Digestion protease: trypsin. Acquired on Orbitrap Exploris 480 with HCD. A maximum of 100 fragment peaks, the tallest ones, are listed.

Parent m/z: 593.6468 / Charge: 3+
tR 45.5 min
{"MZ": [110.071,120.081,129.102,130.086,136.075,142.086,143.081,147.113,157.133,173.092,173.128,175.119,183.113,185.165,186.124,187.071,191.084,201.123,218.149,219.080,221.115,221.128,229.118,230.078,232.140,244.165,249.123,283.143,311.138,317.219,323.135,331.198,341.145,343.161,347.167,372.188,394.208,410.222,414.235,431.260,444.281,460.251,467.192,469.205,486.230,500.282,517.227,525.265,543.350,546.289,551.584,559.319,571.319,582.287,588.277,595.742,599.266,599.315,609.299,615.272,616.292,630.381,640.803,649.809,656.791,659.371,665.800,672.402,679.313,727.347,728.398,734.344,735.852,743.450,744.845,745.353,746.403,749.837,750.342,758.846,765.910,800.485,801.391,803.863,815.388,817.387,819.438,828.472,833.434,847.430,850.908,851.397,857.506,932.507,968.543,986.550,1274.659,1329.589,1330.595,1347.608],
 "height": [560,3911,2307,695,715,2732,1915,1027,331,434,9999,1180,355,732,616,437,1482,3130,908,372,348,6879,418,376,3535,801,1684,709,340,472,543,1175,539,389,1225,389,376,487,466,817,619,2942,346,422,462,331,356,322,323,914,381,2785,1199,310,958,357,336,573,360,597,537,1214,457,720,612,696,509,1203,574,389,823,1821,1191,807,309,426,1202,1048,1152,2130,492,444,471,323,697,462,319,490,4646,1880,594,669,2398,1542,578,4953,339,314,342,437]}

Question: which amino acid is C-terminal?
Lysine, K.

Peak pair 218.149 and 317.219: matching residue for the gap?
A residue mass of 99.068, that of valine (V), matches the observed gap of 99.070.

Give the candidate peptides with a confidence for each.
  TFAGKDNIVSSLDNVAK	confident, 99%

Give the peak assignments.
[(120.081, "imm F"), (129.102, "y1-H2O"), (130.086, "y1-NH3"), (147.113, "y1"), (201.123, "y2-NH3"), (218.149, "y2"), (221.128, "a2"), (249.123, "b2"), (317.219, "y3"), (343.161, "internal-DNI"), (372.188, "internal-AGKD"), (414.235, "y4-NH3"), (431.260, "y4"), (546.289, "y5"), (571.319, "y11-H2O^2"), (659.371, "y6"), (728.398, "y7-H2O"), (734.344, "b7"), (746.403, "y7"), (765.910, "y15^2"), (819.438, "a8"), (833.434, "y8"), (847.430, "b8"), (932.507, "y9"), (1274.659, "y12")]

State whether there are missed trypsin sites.
1, after K5.

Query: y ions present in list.
y1, y2, y3, y4, y5, y6, y7, y8, y9, y12 and y15.